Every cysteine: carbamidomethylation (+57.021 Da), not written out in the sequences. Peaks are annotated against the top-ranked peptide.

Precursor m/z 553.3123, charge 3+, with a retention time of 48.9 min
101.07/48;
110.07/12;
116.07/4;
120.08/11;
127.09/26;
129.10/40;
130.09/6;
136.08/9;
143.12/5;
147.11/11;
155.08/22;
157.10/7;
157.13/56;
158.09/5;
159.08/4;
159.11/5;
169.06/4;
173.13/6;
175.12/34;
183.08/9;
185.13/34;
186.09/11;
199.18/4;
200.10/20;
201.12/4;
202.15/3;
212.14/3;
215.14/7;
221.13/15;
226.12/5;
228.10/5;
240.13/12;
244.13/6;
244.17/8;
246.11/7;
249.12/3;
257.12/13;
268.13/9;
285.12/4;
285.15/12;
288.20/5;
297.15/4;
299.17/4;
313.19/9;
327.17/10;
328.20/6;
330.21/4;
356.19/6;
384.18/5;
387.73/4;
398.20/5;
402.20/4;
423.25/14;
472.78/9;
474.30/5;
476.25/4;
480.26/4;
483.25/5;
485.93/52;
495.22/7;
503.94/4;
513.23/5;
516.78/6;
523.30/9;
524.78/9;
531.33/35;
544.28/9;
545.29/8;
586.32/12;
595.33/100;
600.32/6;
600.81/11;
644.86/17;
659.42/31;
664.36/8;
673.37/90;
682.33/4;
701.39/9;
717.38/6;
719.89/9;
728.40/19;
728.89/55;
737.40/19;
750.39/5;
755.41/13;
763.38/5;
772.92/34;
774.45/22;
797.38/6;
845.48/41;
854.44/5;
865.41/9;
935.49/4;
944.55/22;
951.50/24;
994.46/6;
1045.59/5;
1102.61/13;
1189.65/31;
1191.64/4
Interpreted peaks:
* 175.12 = y1 +R
* 288.20 = y2 +L
* 474.30 = y4 +SV
* 531.33 = y5 +G
* 659.42 = y6 +K
* 330.21 = y6++
* 774.45 = y7 +D
* 387.73 = y7++
* 845.48 = y8 +A
* 423.25 = y8++
* 944.55 = y9 +V
* 472.78 = y9++
* 1045.59 = y10 +T
* 523.30 = y10++
* 1102.61 = y11 +G
* 1189.65 = y12 +S
* 595.33 = y12++
* 644.86 = y13++ +V
* 673.37 = y14++ +G
* 737.40 = y15++ +Q
* 772.92 = y16++ +A
* 185.13 = b2 +IA
* 313.19 = b3 +Q
* 158.09 = y1-NH3
* 586.32 = y12-H2O++
* 664.36 = y14-H2O++
* 728.40 = y15-H2O++
* 728.89 = y15-NH3++
* 157.13 = a2
* 129.10 = int(GV-CO)
* 157.10 = int(GV)
* 159.08 = int(GT)
* 173.13 = int(TV-CO)
* 186.09 = int(QG)
* 200.10 = int(AQ)
* 201.12 = int(TV)
* 228.10 = int(SGT-H2O)
* 244.13 = int(DK)
* 246.11 = int(SGT)
* 257.12 = int(AQG)
* 285.15 = int(QGV)
* 356.19 = int(AQGV)
* 101.07 = immonium Q
ID: IAQGVSGTVADKGSVLR
Posterior probability: 99%
Mods: none
Elemental formula: C70H124N22O24
Error: -0.5 ppm
Explained intensity: 66%
Source protein: Inosine-5'-monophosphate dehydrogenase (AXG93_4201s1090, A0A176WAX8)
Taxon: Marchantia polymorpha
Observed mass: 1656.915 Da
Order taken from the database: S14-V15

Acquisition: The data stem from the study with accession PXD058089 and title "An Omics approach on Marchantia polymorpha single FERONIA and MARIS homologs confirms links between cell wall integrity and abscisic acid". The material is from Marchantia polymorpha. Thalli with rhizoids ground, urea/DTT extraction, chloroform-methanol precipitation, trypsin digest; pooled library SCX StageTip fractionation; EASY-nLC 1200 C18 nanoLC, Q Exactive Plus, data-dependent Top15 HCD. Recorded for this sample: run type: fraction series; material: thallus with rhizoids; pooled conditions: Tak-1, Tak-2, Mpfer-1, Mpmri-1; extract: strong cation exchange fractionation; fraction: SCX fraction 8. Protein cleavage by trypsin. The spectra come from Q Exactive Plus, and fragmentation was by HCD.